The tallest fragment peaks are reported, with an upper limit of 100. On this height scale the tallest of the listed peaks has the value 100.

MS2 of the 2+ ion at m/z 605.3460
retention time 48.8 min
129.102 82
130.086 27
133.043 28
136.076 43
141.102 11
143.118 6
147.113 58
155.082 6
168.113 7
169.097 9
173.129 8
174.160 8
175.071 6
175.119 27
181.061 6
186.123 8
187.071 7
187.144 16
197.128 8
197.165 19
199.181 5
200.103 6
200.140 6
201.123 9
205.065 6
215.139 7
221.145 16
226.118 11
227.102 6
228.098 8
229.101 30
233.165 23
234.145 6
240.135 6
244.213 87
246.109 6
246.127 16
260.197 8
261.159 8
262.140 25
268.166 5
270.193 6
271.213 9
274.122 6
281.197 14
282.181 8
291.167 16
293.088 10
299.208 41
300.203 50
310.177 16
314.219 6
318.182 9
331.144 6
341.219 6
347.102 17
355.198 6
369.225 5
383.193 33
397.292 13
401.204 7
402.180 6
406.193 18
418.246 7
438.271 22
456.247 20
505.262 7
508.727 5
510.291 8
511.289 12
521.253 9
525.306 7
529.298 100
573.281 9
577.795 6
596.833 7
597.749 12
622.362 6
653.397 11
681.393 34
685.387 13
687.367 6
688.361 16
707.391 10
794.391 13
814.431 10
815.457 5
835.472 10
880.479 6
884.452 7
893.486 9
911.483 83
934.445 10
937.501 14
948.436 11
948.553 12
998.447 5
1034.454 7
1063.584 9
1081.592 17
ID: KGLPEGVPGLDK [0.99]
Molecular formula: C54H92N14O17; Precursor error: +0.8 ppm; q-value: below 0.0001; Observed mass: 1208.677 Da; Residues whose order the peaks leave open: G6-V7, P8-G9
Ion assignments: y1-18 at 129.102, y1-17 at 130.086, y1 at 147.113, b2-18 at 168.113, b2-17 at 169.097, b2 at 186.123, y2 at 262.140, GLP internal at 268.166, a3 at 271.213, b3-18 at 281.197, b3-17 at 282.181, b3 at 299.208, PEGV internal at 383.193, y9^2 at 456.247, y5-18 at 511.289, b5 at 525.306, y5 at 529.298, parent-17^2 at 596.833, a7 at 653.397, b7 at 681.393, y7 at 685.387, y8 at 814.431, b9 at 835.472, y9 at 911.483, b10 at 948.553, b11 at 1063.584, y11 at 1081.592

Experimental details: Sample species: Entamoeba histolytica HM-1:IMSS. DSP crosslinking, anti-HA agarose immunoprecipitation, HA-peptide elution; SP3 cleanup, reduction/alkylation, on-bead trypsin digestion; nanoLC C18 reverse-phase, Orbitrap Fusion Lumos DDA with HCD; Mascot/Scaffold search. Sample conditions: strain: HM-1:IMSS; material: trophozoites; genotype: empty vector (pEhEx-HA mock); treatment: DSP crosslinking; medium: BIS medium; extract: anti-HA co-immunoprecipitation eluate. Protease: trypsin. Spectrometer: Orbitrap Fusion Lumos.